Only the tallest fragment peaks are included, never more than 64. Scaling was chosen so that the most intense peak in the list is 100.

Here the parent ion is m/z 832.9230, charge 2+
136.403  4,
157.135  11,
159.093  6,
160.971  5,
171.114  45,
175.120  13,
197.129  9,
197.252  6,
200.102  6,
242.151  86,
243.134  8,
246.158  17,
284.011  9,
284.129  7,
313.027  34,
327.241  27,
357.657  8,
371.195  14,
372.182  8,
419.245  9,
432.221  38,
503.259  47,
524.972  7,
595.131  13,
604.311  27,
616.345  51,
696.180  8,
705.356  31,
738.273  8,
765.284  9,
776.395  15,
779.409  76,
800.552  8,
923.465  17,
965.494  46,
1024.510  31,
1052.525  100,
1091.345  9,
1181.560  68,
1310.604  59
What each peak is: y1 175.120, y2 246.158, y4 432.221, y5 503.259, y6 616.345, y7 779.409, y8 965.494, y9 1052.525, y10 1181.560, y11 1310.604, b2 171.114, b3 242.151, int(LE) 243.134, int(GALE) 371.195, Imm-W 159.093
Potential peptides:
1. IGALEESWYLAGEAR (confidence 99%)
Mods: none | Formula: C75H113N19O24 | Cleavages seen: 12 of 14 | Protein match: Phenylethanolamine N-methyltransferase (PNMT, P11086) | Precursor neutral mass: 1663.831 Da | Residues whose order the peaks leave open: I1-G2, G12-E13

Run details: Source species: Homo sapiens. The fragmentation method was HCD.